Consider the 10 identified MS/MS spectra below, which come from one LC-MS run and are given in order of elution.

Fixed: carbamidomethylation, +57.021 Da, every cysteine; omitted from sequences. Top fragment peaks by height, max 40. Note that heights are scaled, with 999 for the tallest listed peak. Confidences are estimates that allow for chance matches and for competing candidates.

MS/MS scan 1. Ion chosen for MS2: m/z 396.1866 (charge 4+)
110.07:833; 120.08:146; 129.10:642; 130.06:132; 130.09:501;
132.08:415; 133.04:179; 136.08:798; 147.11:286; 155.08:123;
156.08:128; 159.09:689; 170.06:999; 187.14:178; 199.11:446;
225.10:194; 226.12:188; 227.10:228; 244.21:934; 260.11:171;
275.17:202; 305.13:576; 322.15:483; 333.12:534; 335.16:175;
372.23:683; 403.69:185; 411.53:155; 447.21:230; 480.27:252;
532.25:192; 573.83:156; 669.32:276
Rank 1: WYPEISHHCPGAK (prob. 99%)
Molecular formula: C72H100N20O19S | Theoretical neutral mass: 1580.7194 Da | Error: -1.3 ppm
Peak assignments: immonium H 110.07, immonium Y 136.08, immonium W 159.09, y4 372.23, y1-H2O 129.10, y1-NH3 130.09, a2 322.15, int PE-CO 199.11, y1 147.11, y6 669.32, b3 447.21, int PE 227.10, y3 275.17, int SH 225.10, y5 532.25, int PGA 226.12, y7 2+ 403.69, immonium C(cam) 133.04, y6 2+ 335.16, y11 3+ 411.53, int PG 155.08

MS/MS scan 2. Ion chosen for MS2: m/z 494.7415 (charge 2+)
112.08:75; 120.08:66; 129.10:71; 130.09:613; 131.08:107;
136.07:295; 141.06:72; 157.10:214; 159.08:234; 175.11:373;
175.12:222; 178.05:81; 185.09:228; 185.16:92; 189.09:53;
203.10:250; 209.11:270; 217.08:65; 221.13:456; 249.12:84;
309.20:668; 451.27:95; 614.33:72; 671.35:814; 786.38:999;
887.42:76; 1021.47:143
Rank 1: TTDGYYLR (prob. 99%)
Molecular formula: C44H65N11O15 | Theoretical neutral mass: 987.4662 Da | Error: +2.3 ppm
Peak assignments: y6 786.38, y5 671.35, a2 175.11, immonium Y 136.07, b2 203.10, b2-H2O 185.09, y1 175.12, y3 451.27, y7 887.42, y4 614.33, int TD 217.08, int TD-CO 189.09

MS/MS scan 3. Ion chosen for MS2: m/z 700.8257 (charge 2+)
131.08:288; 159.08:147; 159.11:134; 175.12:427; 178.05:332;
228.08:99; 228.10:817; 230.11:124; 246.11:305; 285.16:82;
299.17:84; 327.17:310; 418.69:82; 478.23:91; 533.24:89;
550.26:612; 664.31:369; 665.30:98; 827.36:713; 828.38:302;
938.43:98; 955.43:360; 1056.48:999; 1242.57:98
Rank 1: SASVTQYNPYDR (prob. 99%)
Molecular formula: C60H89N17O22 | Theoretical neutral mass: 1399.6368 Da | Error: +0.0 ppm
Peak assignments: y8 1056.48, b3-H2O 228.10, y6 827.36, y4 550.26, y1 175.12, y5 664.31, y7 955.43, b4-H2O 327.17, b3 246.11, a2 131.08, b2 159.08, int TQ 230.11, y10 1242.57, y4-NH3 533.24

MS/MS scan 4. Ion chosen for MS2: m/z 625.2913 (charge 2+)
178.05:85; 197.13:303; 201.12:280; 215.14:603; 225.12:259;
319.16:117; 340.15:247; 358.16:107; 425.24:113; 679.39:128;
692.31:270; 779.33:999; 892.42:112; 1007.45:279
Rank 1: ELDISGNAMGDK (prob. 90%)
Molecular formula: C50H84N14O21S | Theoretical neutral mass: 1248.5656 Da | Error: +1.9 ppm
Peak assignments: y8 779.33, a2 215.14, int IS 201.12, y10 1007.45, y7 692.31, b2-H2O 225.12, b3-H2O 340.15, y3 319.16, y9 892.42, b3 358.16

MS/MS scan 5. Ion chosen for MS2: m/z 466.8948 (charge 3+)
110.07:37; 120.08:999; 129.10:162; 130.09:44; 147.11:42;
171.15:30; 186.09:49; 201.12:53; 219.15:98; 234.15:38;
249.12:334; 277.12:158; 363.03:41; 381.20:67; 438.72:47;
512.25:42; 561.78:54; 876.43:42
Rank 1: FEVFDHDKFSK (prob. 99%)
Molecular formula: C66H91N15O19 | Theoretical neutral mass: 1397.6616 Da | Error: +0.7 ppm
Peak assignments: immonium F 120.08, a2 249.12, y1-H2O 129.10, b2 277.12, y6 2+ 381.20, y9 2+ 561.78, y7 2+ 438.72, y1-NH3 130.09, y7 876.43, y1 147.11, y8 2+ 512.25, y2 234.15, immonium H 110.07

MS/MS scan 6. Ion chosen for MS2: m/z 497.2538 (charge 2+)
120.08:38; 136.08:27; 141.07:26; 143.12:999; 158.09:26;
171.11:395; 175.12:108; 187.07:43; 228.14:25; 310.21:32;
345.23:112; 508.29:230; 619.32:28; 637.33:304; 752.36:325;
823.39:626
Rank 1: GLADEYGIR (prob. 99%)
Molecular formula: C43H68N12O15 | Theoretical neutral mass: 992.4927 Da | Error: +0.3 ppm
Peak assignments: a2 143.12, y7 823.39, b2 171.11, y6 752.36, y5 637.33, y4 508.29, y3 345.23, y1 175.12, int AD 187.07, y5-H2O 619.32, immonium Y 136.08, y1-NH3 158.09

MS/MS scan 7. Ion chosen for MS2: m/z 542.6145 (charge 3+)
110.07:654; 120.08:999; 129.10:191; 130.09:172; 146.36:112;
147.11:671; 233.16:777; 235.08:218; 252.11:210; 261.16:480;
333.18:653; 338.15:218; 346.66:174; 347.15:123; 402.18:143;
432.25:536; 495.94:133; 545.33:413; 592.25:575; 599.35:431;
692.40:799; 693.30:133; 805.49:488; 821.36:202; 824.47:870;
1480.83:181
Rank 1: NHPENTQLFLVGEK (prob. 99%)
Molecular formula: C72H112N20O23 | Theoretical neutral mass: 1624.8209 Da | Error: +0.5 ppm
Peak assignments: immonium F 120.08, y6 692.40, int LF-CO 233.16, y1 147.11, immonium H 110.07, y3 333.18, b5 592.25, y4 432.25, y7 805.49, int LF 261.16, y5 545.33, b6-H2O 2+ 338.15, b2-NH3 235.08, b2 252.11, b7 821.36, y1-H2O 129.10, y1-NH3 130.09, b7-H2O 2+ 402.18, b6 693.30, b6 2+ 347.15

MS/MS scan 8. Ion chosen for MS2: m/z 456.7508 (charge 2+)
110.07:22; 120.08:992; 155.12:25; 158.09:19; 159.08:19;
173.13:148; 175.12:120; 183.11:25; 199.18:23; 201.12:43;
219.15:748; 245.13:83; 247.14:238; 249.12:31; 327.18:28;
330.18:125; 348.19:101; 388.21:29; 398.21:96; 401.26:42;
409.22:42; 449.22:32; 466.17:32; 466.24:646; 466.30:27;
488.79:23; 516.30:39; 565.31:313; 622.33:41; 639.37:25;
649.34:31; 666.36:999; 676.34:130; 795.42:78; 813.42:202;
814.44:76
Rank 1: VFTVGFSR (prob. 99%)
Molecular formula: C43H65N11O11 | Theoretical neutral mass: 911.4865 Da | Error: +0.6 ppm
Peak assignments: y6 666.36, immonium F 120.08, a2 219.15, y4 466.24, y5 565.31, b2 247.14, y7 813.42, int TV-CO 173.13, b3-H2O 330.18, y1 175.12, b3 348.19, y7-H2O 2+ 398.21, y2-NH3 245.13, y7-H2O 795.42, int TV 201.12, y3 409.22, y4-NH3 449.22, int FT 249.12, int TV-H2O 183.11, y1-NH3 158.09

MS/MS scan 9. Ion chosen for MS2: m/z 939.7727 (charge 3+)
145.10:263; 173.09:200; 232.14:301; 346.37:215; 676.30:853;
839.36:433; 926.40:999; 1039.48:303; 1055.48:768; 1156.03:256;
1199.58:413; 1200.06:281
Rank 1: TATFSSLPNRPDDAGFTLSYSGGQDGR (prob. 90%)
Molecular formula: C120H181N35O44 | Theoretical neutral mass: 2816.3002 Da | Error: -1.4 ppm
Peak assignments: y9 926.40, y7 676.30, y20 2+ 1055.48, y8 839.36, y10 1039.48, y2 232.14, a2 145.10, b2 173.09

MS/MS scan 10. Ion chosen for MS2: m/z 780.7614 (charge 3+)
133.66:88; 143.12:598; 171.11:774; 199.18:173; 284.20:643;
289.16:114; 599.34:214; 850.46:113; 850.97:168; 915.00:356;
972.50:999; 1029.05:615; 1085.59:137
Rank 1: AVLLDEQNFIVQRPSVLENR (prob. 90%)
Molecular formula: C103H170N30O32 | Theoretical neutral mass: 2339.2597 Da | Error: +1.1 ppm
Peak assignments: y16 2+ 972.50, b2 171.11, b3 284.20, y17 2+ 1029.05, a2 143.12, y15 2+ 915.00, y10 2+ 599.34, y14 2+ iso1 850.97, y18 2+ 1085.59, y2 289.16, y14 2+ 850.46

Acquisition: The sample: organism: Medusavirus; material: purified virus particles; extract: whole virion proteins, tryptic digest; genome: AP018495. The proteins were cleaved with trypsin. The data come from Q Exactive Plus.